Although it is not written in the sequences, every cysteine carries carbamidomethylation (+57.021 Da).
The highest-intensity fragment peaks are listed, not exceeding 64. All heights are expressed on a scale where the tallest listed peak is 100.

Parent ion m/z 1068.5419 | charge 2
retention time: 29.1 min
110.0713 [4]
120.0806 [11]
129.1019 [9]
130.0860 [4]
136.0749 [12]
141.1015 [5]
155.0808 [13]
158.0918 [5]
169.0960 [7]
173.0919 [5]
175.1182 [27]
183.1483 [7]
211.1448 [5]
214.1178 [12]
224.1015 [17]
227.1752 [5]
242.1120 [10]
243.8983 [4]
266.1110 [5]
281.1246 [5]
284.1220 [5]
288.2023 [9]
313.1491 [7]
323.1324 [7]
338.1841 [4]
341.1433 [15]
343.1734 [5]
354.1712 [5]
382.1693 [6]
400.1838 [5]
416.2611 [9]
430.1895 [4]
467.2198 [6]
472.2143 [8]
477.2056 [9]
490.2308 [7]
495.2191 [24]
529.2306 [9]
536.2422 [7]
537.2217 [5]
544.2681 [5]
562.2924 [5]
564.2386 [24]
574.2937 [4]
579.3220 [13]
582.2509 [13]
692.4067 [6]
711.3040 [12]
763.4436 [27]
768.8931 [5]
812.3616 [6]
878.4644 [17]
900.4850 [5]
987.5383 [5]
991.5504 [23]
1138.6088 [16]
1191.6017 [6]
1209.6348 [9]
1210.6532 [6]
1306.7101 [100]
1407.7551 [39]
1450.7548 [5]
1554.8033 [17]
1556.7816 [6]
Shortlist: {"(-17.03)-QATGPGSFTPAFLDALYQLR": "99%"}
Mods: cyclisation to pyroglutamate on the N-terminus
Calculated mass: 2135.0688 Da
Bond coverage: 15 of 19
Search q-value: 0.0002
Stretches of unproven order: Q1-T3, P5-G6, P10-A11
Identified fragments:
120.0806  immonium F
136.0749  immonium Y
141.1015  int. PA-CO
155.0808  a2+
158.0918  y1-NH3+
169.0960  int. PA
173.0919  int. AT
175.1182  y1+
224.1015  int. PGS-H2O
242.1120  int. PGS
266.1110  b3-H2O+
284.1220  b3+
288.2023  y2+
313.1491  a4+
323.1324  b4-H2O+
341.1433  b4+
416.2611  y3+
467.2198  a6+
477.2056  b6-H2O+
490.2308  int. PGSFT
495.2191  b6+
562.2924  y4-NH3+
564.2386  b7-H2O+
579.3220  y4+
582.2509  b7+
692.4067  y5+
711.3040  b8-H2O+
763.4436  y6+
812.3616  b9-H2O+
878.4644  y7+
991.5504  y8+
1138.6088  y9+
1306.7101  y11+
1407.7551  y12+
1554.8033  y13+

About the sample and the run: The digest was prepared with trypsin. Measured on Q Exactive HF (HCD).